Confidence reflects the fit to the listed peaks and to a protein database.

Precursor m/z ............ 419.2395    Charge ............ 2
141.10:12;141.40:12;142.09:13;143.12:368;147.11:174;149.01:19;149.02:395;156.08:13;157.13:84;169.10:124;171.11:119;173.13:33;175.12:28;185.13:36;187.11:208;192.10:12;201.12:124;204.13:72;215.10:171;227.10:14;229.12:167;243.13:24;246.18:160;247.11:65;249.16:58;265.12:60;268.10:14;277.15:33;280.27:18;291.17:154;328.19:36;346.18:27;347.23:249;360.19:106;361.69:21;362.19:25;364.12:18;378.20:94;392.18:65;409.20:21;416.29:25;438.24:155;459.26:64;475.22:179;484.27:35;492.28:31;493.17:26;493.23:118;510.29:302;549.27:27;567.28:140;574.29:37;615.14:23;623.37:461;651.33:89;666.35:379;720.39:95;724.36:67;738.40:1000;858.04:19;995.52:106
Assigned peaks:
| m/z | ion |
|---|---|
| 147.11 | y1 |
| 246.18 | y2 |
| 347.23 | y3 |
| 510.29 | y4 |
| 623.37 | y5 |
| 738.40 | y6 |
| 215.10 | b2 |
| 492.28 | y4-H2O |
| 720.39 | y6-H2O |
| 574.29 | b5-H2O |
| 187.11 | a2 |
| 173.13 | int. TV-CO |
| 201.12 | int. TV |
| 229.12 | int. DI |
| 247.11 | int. YT-H2O |
| 249.16 | int. IY-CO |
| 265.12 | int. YT |
| 277.15 | int. IY |
| 360.19 | int. IYT-H2O |
| 378.20 | int. IYT |
| 392.18 | int. DIY |
| 493.23 | int. DIYT |
Putative peptide: VDIYTVK
Chance of being right: 0.99
Other candidates: -
Elemental formula: C39H64N8O12
Calculated monoisotopic mass: 836.4644 Da
Error: +0.1 ppm
Backbone bonds with an ion: 6 of 6
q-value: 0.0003
Precursor neutral mass: 836.464 Da
Termini: one end was not made by the enzyme
Residues whose order the peaks leave open: none

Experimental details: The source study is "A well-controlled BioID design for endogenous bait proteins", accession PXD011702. This one is from Homo sapiens. Sample conditions: strain: HCT116; material: cells; treatment: doxorubicin and biotin; dose: doxorubicin 1 µM; biotin 50 µM; time: 24 h; medium: McCoy's 5A with dialyzed FBS; extract: streptavidin enrichment of biotinylated proteins. Enzyme used for proteolysis: trypsin. The instrument used was Q Exactive. Peaks come from MaxQuant's processed lists, in which most multiply charged fragments are given as 1+.